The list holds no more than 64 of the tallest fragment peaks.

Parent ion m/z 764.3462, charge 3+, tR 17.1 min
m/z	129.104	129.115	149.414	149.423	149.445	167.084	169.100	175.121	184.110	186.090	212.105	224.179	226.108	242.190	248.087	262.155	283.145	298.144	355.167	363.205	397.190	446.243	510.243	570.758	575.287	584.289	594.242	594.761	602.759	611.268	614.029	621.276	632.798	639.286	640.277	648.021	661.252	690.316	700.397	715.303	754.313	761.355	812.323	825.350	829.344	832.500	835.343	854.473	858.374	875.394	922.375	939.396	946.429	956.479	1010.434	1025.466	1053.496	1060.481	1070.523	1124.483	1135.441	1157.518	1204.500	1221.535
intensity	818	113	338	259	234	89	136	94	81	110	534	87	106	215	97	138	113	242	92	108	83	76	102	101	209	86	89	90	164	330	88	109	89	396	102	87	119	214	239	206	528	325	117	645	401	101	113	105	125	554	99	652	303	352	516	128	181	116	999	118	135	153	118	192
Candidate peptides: {"KLPAEGSTGDNPNANADEM[+15.9949]TSR": "high"}
PTMs: oxidation on M19
Theoretical neutral mass: 2290.0132 Da
Mass error: +1.6 ppm
Matched intensity: 68%
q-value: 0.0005
Precursor neutral mass: 2290.017 Da
Order not shown by the fragments: K1-L2, P3-D10
Assigned peaks:
immonium R	129.115
int. PA	169.100
y1	175.121
int. NP-CO	184.110
int. NA	186.090
int. NP	212.105
b2-H2O	224.179
b2	242.190
y2	262.155
int. PNA	283.145
int. PAE	298.144
int. PAEG	355.167
y3	363.205
int. NPNA	397.190
y4-CH4SO	446.243
y4	510.243
b12-H2O^2+	575.287
b12^2+	584.289
y11-NH3^2+	602.759
y11^2+	611.268
y5-H2O	621.276
b13-NH3^2+	632.798
y5	639.286
y6-CH4SO	690.316
y6	754.313
y7-CH4SO	761.355
y7	825.350
y8-CH4SO	875.394
y8-NH3	922.375
y8	939.396
y9-CH4SO	946.429
b10	956.479
y9	1010.434
b11-NH3	1053.496
y10-CH4SO	1060.481
b11	1070.523
y10	1124.483
y11-NH3	1204.500
y11	1221.535

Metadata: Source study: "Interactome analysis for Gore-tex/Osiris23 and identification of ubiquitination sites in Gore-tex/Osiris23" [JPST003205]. The biological material was derived from Drosophila melanogaster. The protease here was trypsin.